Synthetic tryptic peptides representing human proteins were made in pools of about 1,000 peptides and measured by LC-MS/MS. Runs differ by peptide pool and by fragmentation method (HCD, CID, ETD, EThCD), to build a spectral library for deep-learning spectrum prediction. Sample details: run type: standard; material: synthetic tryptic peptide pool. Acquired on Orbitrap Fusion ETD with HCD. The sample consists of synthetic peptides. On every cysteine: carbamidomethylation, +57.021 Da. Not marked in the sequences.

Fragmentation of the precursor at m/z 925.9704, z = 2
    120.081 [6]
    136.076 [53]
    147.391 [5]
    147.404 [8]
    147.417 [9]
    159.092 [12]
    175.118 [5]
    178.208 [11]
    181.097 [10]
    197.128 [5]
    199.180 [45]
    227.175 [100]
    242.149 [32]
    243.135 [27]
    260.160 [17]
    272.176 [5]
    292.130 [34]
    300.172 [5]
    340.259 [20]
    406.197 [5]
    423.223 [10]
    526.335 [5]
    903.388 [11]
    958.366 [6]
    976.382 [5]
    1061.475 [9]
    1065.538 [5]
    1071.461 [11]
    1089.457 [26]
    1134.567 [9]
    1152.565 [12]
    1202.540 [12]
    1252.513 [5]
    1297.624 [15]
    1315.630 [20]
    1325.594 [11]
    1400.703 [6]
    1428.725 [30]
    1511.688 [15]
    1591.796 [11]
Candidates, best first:
* ILIWTEDGHSYIYQL: confident, 99%
Elemental formula: C88H127N19O25
Calculated mass: 1849.9251 Da
Mass error: +0.6 ppm
Intensity explained: 78%
Bonds covered: 8 of 14
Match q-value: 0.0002
Precursor neutral mass: 1849.926 Da
Peptide ends: one end was not made by the enzyme
Order taken from the database: T5-H9, Q14-L15
Peak labels:
imm Y 136.076
imm W 159.092
a2 199.180
b2 227.175
y2-H2O 242.149
y2-NH3 243.135
y2 260.160
IW-CO internal 272.176
YQ internal 292.130
IW internal 300.172
b3 340.259
y3-NH3 406.197
y3 423.223
b4 526.335
b9 1065.538
b10-H2O 1134.567
b10 1152.565
b11-H2O 1297.624
b11 1315.630
y11 1325.594
a12 1400.703
b12 1428.725
y12 1511.688
b13 1591.796